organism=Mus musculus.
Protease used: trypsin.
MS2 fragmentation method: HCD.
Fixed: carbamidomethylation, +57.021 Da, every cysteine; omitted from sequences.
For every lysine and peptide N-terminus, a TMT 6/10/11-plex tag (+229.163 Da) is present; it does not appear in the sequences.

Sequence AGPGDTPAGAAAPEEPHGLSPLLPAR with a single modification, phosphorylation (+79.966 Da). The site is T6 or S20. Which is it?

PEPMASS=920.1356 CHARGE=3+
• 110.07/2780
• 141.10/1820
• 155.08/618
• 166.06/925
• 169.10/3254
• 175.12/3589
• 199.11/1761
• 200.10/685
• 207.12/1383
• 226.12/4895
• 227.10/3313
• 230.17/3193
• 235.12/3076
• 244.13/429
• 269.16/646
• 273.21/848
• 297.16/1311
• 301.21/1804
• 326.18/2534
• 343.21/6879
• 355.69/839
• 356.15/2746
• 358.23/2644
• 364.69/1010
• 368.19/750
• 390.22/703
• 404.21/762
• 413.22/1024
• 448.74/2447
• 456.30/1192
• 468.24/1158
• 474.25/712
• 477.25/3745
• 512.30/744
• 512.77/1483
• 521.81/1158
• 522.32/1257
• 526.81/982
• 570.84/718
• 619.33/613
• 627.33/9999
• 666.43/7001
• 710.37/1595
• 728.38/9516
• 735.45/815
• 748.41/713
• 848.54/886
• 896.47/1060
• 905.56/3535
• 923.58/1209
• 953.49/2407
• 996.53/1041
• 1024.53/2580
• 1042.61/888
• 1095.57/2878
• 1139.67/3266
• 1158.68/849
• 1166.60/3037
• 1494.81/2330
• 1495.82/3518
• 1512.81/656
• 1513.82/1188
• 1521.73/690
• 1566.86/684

Site assignment: S20 (AGPGDTPAGAAAPEEPHGLS(+79.97)PLLPAR). Localization to S20 is in line with b6 at 728.38, b11 at 1095.57 and b12 at 1166.60; localization to T6 is not.

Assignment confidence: 99%
Peak labels: immonium H = 110.07, PA-CO internal = 141.10, GP internal = 155.08, PA internal = 169.10, y1 = 175.12, TP internal = 199.11, AGA internal = 200.10, PH-CO internal = 207.12, PAG internal = 226.12, PE internal = 227.10, intact tag = 230.17, PH internal = 235.12, a1 = 273.21, PAGA internal = 297.16, b1 = 301.21, y3-NH3 = 326.18, y3 = 343.21, PEE internal = 356.15, b2 = 358.23, PAGAA internal = 368.19, y4 = 456.30, b4 = 512.30, y10-H3PO4++ = 521.81, y10-H3PO4++ isotope = 522.32, y11++ = 619.33, b5 = 627.33, y6 = 666.43, b6-H2O = 710.37, b6 = 728.38, y7-H3PO4 = 735.45, y8-H3PO4 = 848.54, b8 = 896.47, y9-H3PO4 = 905.56, b9 = 953.49, a10 = 996.53, b10 = 1024.53, y10-H3PO4 = 1042.61, b11 = 1095.57, y11-H3PO4 = 1139.67, b12 = 1166.60, y14-H3PO4 = 1494.81, y14-H3PO4 isotope = 1495.82, b15 = 1521.73